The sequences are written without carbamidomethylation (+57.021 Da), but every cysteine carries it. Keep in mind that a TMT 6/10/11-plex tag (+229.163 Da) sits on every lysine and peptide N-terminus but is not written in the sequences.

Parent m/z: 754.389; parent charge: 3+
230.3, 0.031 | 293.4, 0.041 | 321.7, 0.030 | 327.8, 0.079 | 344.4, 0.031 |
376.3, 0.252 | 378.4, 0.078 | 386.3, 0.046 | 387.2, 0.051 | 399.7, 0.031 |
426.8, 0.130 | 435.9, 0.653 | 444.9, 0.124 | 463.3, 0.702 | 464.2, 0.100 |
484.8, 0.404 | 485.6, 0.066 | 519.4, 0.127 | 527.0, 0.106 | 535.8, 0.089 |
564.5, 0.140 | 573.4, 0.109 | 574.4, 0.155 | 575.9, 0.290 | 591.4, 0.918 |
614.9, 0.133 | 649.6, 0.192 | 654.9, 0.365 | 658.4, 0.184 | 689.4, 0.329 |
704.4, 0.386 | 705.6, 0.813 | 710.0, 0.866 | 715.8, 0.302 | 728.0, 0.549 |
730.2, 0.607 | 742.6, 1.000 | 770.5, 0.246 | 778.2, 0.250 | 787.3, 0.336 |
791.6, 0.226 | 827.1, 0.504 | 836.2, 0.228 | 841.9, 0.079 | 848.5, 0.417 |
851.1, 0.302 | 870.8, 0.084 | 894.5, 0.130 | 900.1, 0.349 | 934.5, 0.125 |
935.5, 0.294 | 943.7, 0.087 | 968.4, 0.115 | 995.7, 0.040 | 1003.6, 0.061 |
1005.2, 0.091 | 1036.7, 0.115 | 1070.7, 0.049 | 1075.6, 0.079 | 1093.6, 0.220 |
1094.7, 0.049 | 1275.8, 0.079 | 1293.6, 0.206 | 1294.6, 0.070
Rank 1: RAQS[Phospho]TDSLGTSGSLQSK
Assignment confidence: 0.90
Close rivals: RAQST[Phospho]DSLGTSGSLQSK (confidence 0.05)
Too few site-determining ions to place the modification firmly.
Modified residues: phosphorylation on S4
Formula: C84[13C]8H160N25[15N]2O36P
Bond coverage: 12 of 16
Organism: Homo sapiens
Neutral mass: 2260.145 Da
Assigned peaks (first sequence):
230.3, 0.031 ? | 293.4, 0.041 b3²⁺ | 321.7, 0.030 ? | 327.8, 0.079 b4-H3PO4²⁺ | 344.4, 0.031 ? |
376.3, 0.252 y1 | 378.4, 0.078 b5-H3PO4²⁺ | 386.3, 0.046 b1 | 387.2, 0.051 ? | 399.7, 0.031 ? |
426.8, 0.130 ? | 435.9, 0.653 b6-H3PO4²⁺ | 444.9, 0.124 ? | 463.3, 0.702 y2 | 464.2, 0.100 y2 M+1 |
484.8, 0.404 b6²⁺ | 485.6, 0.066 ? | 519.4, 0.127 ? | 527.0, 0.106 ? | 535.8, 0.089 b8-H3PO4²⁺ |
564.5, 0.140 b9-H3PO4²⁺ | 573.4, 0.109 y3-H2O | 574.4, 0.155 y3-NH3 | 575.9, 0.290 b8-H2O²⁺ | 591.4, 0.918 y3 |
614.9, 0.133 b10-H3PO4²⁺ | 649.6, 0.192 ? | 654.9, 0.365 b10-H2O²⁺ | 658.4, 0.184 b11-H3PO4²⁺ | 689.4, 0.329 ? |
704.4, 0.386 y4 | 705.6, 0.813 ? | 710.0, 0.866 ? | 715.8, 0.302 ? | 728.0, 0.549 ? |
730.2, 0.607 ? | 742.6, 1.000 ? | 770.5, 0.246 b13-H2O²⁺ | 778.2, 0.250 ? | 787.3, 0.336 b14-H3PO4²⁺ |
791.6, 0.226 y5 | 827.1, 0.504 b14-H2O²⁺ | 836.2, 0.228 b14²⁺ | 841.9, 0.079 ? | 848.5, 0.417 y6 |
851.1, 0.302 b15-H3PO4²⁺ | 870.8, 0.084 ? | 894.5, 0.130 b16-H3PO4²⁺ or y15-NH3²⁺ | 900.1, 0.349 b15²⁺ | 934.5, 0.125 b16-H2O²⁺ |
935.5, 0.294 y7 | 943.7, 0.087 b16²⁺ | 968.4, 0.115 b6 | 995.7, 0.040 ? | 1003.6, 0.061 ? |
1005.2, 0.091 ? | 1036.7, 0.115 y8 | 1070.7, 0.049 b8-H3PO4 | 1075.6, 0.079 y9-H2O | 1093.6, 0.220 y9 |
1094.7, 0.049 y9 M+1 | 1275.8, 0.079 y11-H2O | 1293.6, 0.206 y11 | 1294.6, 0.070 y11 M+1

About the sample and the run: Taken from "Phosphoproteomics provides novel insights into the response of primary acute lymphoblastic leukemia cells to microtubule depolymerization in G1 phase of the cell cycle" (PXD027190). This sample is of Homo sapiens origin. Sample details: strain: ALL-5 primary acute lymphoblastic leukemia cells; material: cells (G1 phase, elutriated); health: acute lymphoblastic leukemia; medium: Iscove's Modified Dulbecco's Medium with supplements; extract: phosphopeptide enriched (TiO2 and Fe-NTA). The digesting enzyme was trypsin. MS used: Orbitrap Fusion Lumos. Fragment m/z values are accurate only to about 0.5.